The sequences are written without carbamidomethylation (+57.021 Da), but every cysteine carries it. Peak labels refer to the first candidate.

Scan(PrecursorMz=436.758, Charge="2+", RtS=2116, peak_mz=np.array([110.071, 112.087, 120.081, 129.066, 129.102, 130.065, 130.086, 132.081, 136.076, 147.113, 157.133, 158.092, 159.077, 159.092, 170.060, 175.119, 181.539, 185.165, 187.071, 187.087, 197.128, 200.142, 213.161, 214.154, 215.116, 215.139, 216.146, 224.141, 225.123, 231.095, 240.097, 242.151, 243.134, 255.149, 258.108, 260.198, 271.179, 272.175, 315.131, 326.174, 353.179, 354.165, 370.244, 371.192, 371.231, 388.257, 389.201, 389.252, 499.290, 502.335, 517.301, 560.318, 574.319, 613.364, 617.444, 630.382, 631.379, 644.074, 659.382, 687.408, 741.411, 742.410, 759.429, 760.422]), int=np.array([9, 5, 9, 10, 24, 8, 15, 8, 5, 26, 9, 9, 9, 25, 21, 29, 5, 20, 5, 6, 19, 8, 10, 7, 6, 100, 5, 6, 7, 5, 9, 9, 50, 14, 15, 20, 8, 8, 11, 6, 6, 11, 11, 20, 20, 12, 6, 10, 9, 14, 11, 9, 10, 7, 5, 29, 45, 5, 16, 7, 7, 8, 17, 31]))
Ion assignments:
* 129.102 = y1-H2O
* 130.086 = y1-NH3
* 147.113 = y1
* 215.139 = a2
* 225.123 = b2-H2O
* 243.134 = b2
* 260.198 = y2
* 370.244 = y3-H2O
* 371.192 = int. LEQ
* 371.231 = y3-NH3
* 388.257 = y3
* 499.290 = y4-H2O
* 517.301 = y4
* 613.364 = y5-NH3
* 630.382 = y5
* 741.411 = y6-H2O
* 759.429 = y6
First choice: LELEQLK
Confidence in the match: 99%
Alternatives: none found
Formula: C39H69N9O13; Backbone bonds with an ion: 6 of 6; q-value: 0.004; Taxon: Mus musculus; Order taken from the database: none

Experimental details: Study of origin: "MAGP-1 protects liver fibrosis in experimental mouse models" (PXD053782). Species sampled: Mus musculus. Liver decellularized with NaCl then SDS and acetone wash; reduced, alkylated, PNGase F deglycosylated, digested with Lys-C and trypsin, C18 desalted; nanoLC on C18 column, Orbitrap Eclipse with FAIMS, label-free DDA with HCD. Digestion was done with trypsin. Acquired with HCD fragmentation.